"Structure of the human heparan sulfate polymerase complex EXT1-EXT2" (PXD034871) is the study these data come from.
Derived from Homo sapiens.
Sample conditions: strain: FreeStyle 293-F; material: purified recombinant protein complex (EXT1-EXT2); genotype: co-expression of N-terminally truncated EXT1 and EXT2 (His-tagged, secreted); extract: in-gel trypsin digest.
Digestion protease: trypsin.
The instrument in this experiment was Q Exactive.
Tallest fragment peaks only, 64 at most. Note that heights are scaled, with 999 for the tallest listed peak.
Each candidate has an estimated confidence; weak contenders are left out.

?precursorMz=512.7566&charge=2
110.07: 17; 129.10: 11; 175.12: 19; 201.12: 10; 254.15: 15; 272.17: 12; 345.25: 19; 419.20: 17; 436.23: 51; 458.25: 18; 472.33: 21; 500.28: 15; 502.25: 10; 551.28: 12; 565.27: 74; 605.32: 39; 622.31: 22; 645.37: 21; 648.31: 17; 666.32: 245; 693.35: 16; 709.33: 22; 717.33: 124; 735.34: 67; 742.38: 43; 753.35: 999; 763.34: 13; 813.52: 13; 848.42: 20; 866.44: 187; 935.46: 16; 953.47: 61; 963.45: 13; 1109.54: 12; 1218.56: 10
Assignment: ASISTENFR
Certainty: 99%
Alternatives: none in contention
PTMs: none
Elemental formula: C43H69N13O16
Precursor mass error: +0.1 ppm
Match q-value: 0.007
Measured neutral mass: 1023.499 Da
Peak assignments: y6 753.35; y5 666.32; y7 866.44; y4 565.27; y6-H2O 735.34; y8 953.47; y3 436.23; y7-H2O 848.42; y1 175.12; y5-H2O 648.31; y3-NH3 419.20; y8-H2O 935.46; b3-H2O 254.15; internal SI 201.12